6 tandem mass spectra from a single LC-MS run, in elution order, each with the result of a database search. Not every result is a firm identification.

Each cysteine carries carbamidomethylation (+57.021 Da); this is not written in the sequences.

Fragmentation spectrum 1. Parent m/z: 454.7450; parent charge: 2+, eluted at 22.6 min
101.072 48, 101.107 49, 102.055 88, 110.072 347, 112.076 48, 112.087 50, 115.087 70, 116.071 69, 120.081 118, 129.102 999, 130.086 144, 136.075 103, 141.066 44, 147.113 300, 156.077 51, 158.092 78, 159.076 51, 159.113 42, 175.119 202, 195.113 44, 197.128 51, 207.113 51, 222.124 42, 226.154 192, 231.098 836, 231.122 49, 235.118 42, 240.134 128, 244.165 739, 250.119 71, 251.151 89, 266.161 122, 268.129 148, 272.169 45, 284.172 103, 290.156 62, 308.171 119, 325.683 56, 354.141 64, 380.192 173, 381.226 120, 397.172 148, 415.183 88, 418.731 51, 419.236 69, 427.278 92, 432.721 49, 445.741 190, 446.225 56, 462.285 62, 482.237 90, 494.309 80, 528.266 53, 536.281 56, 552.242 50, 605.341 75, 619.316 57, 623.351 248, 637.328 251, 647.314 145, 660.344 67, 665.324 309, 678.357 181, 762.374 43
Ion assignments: 147.113 is y1 +K | 244.165 is y2 +P | 381.226 is y3 +H | 494.309 is y4 +L | 623.351 is y5 +E | 415.183 is b3 +(fo)-EKE | 528.266 is b4 +L | 665.324 is b5 +H | 762.374 is b6 +P | 129.102 is y1-H2O | 130.086 is y1-NH3 | 226.154 is y2-H2O | 605.341 is y5-H2O | 268.129 is b2-H2O | 397.172 is b3-H2O | 647.314 is b5-H2O | 637.328 is a5 | 445.741 is precursor-H2O++ | 380.192 is ELH internal | 101.107 is imm. K | 102.055 is imm. E | 110.072 is imm. H
Sequence: (fo)-EKELHPK 0.90
Chemical formula: C40H65N11O13; Precursor mass error: -1.0 ppm; Protein's organism: Mus musculus; Observed mass: 907.475 Da

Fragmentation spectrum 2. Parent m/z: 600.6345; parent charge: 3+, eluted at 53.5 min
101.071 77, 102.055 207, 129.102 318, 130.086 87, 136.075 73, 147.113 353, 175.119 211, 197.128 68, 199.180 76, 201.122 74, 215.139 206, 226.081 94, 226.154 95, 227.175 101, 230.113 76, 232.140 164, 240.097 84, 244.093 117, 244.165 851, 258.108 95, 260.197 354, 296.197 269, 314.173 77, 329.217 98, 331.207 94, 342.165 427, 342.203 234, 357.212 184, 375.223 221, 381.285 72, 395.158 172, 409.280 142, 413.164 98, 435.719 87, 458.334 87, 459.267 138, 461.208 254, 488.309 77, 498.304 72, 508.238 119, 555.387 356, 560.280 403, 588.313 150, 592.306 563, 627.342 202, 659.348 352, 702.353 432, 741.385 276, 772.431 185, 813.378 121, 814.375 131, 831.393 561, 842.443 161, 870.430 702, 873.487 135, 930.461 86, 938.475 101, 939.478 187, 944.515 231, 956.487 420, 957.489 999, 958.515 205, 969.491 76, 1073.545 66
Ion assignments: 175.119 is y1 +R | 331.207 is y2 +K(fo) | 459.267 is y3 +Q | 588.313 is y4 +E | 702.353 is y5 +N | 831.393 is y6 +E | 930.461 is y7 +V | 498.304 is b4 | 627.342 is b5 +E | 314.173 is b5++ | 741.385 is b6 +N | 870.430 is b7 +E | 435.719 is b7++ | 969.491 is b8 +V | 813.378 is b13++ | 814.375 is y6-NH3 | 101.071 is imm. Q | 102.055 is imm. E
Sequence: VRELENEVENEQK(fo)R 0.90
Chemical formula: C73H122N24O29; Precursor mass error: +0.4 ppm; Protein's organism: Mus musculus; Observed mass: 1798.882 Da

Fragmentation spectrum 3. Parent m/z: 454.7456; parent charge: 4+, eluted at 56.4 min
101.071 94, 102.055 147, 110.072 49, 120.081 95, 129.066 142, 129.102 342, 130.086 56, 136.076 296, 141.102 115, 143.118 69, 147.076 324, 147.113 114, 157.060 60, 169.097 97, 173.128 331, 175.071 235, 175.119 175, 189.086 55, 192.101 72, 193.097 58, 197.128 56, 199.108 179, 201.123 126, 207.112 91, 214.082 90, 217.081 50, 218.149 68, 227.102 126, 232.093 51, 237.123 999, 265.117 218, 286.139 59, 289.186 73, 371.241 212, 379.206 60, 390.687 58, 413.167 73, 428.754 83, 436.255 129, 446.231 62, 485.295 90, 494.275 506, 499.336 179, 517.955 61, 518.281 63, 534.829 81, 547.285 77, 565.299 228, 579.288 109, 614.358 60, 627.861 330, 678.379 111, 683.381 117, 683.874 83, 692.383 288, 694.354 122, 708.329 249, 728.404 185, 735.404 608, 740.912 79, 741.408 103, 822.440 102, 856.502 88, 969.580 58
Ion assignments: 175.119 is y1 +R | 371.241 is y3 +PV | 499.336 is y4 +K | 614.358 is y5 +D | 728.404 is y6 +N | 856.502 is y7 +K | 428.754 is y7++ | 969.580 is y8 +L | 485.295 is y8++ | 534.829 is y9++ +V | 627.861 is y11++ +GE | 692.383 is y12++ +E | 740.912 is y13++ +P | 494.275 is y13+++ | 517.955 is y14+++ +A | 265.117 is b2 +TY | 683.381 is y12-H2O++ | 683.874 is y12-NH3++ | 237.123 is a2 | 141.102 is AP-CO internal | 169.097 is AP internal | 197.128 is PV internal | 199.108 is PE-CO internal | 227.102 is PE internal | 286.139 is GEV internal | 413.167 is PEGE internal | 102.055 is imm. E | 136.076 is imm. Y | 741.408 is y13++ isotope
Sequence: TYAPEGEVLKNDKPVR 0.99
Chemical formula: C80H130N22O26; Precursor mass error: +0.3 ppm; Protein's organism: Mus musculus; Observed mass: 1814.953 Da

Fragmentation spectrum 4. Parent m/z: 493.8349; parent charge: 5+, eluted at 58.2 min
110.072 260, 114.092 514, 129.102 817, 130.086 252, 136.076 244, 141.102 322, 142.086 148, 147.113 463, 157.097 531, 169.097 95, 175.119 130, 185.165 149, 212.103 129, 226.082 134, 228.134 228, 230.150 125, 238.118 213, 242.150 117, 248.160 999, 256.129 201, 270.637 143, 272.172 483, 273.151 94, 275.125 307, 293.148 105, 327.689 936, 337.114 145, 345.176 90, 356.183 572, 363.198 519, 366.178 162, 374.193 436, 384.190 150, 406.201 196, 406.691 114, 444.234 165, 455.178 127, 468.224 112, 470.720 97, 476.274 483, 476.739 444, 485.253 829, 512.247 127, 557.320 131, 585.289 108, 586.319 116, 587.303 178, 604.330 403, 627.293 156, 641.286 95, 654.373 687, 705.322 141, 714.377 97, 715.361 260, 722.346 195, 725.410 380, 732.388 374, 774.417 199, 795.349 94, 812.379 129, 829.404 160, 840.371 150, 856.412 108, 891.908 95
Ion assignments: 147.113 is y1 +K | 891.908 is y15++ | 627.293 is y16+++ +P | 275.125 is b2 +HH | 374.193 is b3 +V | 585.289 is b5 +PN | 293.148 is b5++ | 129.102 is y1-H2O | 130.086 is y1-NH3 | 356.183 is b3-H2O | 110.072 is imm. H | 136.076 is imm. Y
Sequence: HHVPNPSN(deam)GELHSQYHGYYVK picked at isotope +1 0.45
Observed mass: 2464.138 Da (M+1 peak)

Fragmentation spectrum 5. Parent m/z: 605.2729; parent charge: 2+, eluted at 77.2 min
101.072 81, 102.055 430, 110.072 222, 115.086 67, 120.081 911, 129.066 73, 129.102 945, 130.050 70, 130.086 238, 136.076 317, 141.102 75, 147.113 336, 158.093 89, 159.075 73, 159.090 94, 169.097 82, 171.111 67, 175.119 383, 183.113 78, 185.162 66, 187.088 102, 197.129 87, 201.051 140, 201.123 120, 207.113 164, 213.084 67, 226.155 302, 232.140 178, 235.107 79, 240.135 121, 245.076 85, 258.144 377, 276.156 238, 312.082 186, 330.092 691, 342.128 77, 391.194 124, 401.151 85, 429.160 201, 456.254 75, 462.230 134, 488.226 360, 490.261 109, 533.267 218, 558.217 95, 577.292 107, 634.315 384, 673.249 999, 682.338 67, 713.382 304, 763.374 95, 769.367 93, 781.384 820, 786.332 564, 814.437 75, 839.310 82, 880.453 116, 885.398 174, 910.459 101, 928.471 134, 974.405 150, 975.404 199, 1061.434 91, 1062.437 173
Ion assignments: 175.119 is y1 +R | 232.140 is y2 +G | 462.230 is y4 +TE | 533.267 is y5 +A | 634.315 is y6 +T | 781.384 is y7 +F | 391.194 is y7++ | 880.453 is y8 +V | 201.051 is b2 +(fo)-GD | 330.092 is b3 +E | 429.160 is b4 +V | 158.093 is y1-NH3 | 763.374 is y7-H2O | 312.082 is b3-H2O | 558.217 is b5-H2O | 102.055 is imm. E | 120.081 is imm. F
Sequence: (fo)-GDEVFTATEGR 0.75
Observed mass: 1208.531 Da

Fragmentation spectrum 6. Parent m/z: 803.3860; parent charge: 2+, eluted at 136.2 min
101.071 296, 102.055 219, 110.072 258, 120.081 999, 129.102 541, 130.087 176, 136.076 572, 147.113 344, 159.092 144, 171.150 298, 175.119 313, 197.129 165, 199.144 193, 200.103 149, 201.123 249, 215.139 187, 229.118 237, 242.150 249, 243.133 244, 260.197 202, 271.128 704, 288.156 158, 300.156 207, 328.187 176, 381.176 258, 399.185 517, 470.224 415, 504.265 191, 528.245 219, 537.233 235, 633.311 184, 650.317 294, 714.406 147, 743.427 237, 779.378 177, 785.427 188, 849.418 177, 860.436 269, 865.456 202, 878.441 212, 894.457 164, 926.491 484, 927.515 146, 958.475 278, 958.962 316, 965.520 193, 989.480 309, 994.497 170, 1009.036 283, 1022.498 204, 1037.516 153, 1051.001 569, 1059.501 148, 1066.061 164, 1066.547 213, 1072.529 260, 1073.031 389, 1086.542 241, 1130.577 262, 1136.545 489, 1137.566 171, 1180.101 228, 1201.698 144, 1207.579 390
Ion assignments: 147.113 is y1 +K | 260.197 is y2 +I | 504.265 is y4 +DE | 633.311 is y5 +E | 860.436 is y7 +NI | 989.480 is y8 +E | 1136.545 is y9 +F | 1207.579 is y10 +A | 271.128 is b2 +(fo)-EL | 399.185 is b3 +Q | 470.224 is b4 +A | 129.102 is y1-H2O | 130.087 is y1-NH3 | 381.176 is b3-H2O | 243.133 is a2 | 101.071 is imm. Q | 102.055 is imm. E | 120.081 is imm. F
Sequence: (fo)-ELQAFENIEDEIK 0.90
Chemical formula: C70H108N16O27; Precursor mass error: +0.3 ppm; Protein's organism: Mus musculus; Observed mass: 1604.757 Da

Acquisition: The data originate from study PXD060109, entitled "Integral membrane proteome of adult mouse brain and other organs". The biological material was derived from Mus musculus. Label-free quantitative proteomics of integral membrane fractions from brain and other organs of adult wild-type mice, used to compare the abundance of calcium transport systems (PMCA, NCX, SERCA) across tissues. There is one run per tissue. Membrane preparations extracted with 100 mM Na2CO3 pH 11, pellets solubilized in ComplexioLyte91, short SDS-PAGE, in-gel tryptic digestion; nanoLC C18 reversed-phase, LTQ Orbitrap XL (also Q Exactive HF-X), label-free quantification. Sample conditions: genotype: wild type; material: skeletal muscle; extract: integral membrane fraction (carbonate-extracted); time: adult. Protease for the digest: trypsin.